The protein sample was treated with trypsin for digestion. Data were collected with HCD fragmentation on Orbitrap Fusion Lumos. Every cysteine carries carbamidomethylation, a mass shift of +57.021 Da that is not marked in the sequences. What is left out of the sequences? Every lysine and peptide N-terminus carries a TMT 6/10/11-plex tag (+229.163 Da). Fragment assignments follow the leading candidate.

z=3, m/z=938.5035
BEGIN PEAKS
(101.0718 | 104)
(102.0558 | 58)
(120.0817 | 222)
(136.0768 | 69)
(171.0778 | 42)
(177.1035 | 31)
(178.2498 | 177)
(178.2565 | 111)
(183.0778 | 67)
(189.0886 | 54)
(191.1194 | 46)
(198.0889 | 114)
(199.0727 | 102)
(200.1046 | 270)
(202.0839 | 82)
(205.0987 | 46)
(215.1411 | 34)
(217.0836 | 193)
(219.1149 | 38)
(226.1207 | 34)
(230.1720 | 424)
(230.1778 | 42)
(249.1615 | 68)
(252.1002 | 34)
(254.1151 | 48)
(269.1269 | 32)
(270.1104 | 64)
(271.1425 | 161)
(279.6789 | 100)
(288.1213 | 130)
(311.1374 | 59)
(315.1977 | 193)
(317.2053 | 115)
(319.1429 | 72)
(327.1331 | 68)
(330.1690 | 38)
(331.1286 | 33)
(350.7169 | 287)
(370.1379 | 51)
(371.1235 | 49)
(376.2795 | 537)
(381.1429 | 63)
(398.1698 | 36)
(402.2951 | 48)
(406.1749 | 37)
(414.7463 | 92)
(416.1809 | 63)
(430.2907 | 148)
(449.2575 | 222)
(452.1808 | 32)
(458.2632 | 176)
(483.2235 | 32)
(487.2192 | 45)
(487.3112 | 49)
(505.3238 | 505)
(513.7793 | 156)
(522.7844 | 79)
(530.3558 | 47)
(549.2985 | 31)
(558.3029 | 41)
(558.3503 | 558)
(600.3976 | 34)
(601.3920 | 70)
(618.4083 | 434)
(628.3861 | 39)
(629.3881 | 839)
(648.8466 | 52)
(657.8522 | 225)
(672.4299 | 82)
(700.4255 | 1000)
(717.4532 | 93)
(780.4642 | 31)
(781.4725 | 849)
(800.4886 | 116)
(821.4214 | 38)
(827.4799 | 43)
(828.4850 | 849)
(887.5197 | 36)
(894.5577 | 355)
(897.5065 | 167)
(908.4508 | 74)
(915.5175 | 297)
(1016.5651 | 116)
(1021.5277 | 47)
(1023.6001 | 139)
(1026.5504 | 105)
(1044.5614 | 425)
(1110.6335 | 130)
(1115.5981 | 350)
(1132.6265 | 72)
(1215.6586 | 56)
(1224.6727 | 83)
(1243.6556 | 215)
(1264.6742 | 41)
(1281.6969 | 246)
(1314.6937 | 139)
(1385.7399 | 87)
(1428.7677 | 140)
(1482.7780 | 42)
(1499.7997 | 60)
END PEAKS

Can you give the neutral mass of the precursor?
2812.489 Da, where the mass equals 3 times (m/z − 1.00728).

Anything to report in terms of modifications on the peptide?
Modifications to report: none.

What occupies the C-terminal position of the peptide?
That is lysine (K).

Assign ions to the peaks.
376.2795  y1
505.3238  y2
618.4083  y3
781.4725  y4
894.5577  y5
1023.6001  y6
1110.6335  y7
1224.6727  y8
1281.6969  y9
1428.7677  y10
1499.7997  y11
317.2053  b1
430.2907  b2
558.3503  b3
629.3881  b4
700.4255  b5
828.4850  b6
915.5175  b7
1044.5614  b8
1115.5981  b9
1243.6556  b10
1314.6937  b11
1385.7399  b12
487.3112  y2-H2O
600.3976  y3-H2O
1264.6742  y9-NH3
1482.7780  y11-NH3
897.5065  b7-H2O
1026.5504  b8-H2O
402.2951  a2
530.3558  a3
601.3920  a4
672.4299  a5
800.4886  a6
887.5197  a7
1016.5651  a8
1215.6586  a10
177.1035  int FG-CO
189.0886  int SE-CO
191.1194  int AF-CO
199.0727  int SE-H2O
200.1046  int QA
202.0839  int NS
205.0987  int FG
217.0836  int SE
219.1149  int AF
270.1104  int SEA-H2O
271.1425  int QAA
288.1213  int SEA
319.1429  int FGN
330.1690  int SEI
331.1286  int NSE
406.1749  int FGNS
416.1809  int AQSE
101.0718  immonium Q
102.0558  immonium E
120.0817  immonium F
136.0768  immonium Y
230.1720  whole tag

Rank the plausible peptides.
{"SIQAAQSEAQAAFGNSEIYLEK": 0.99}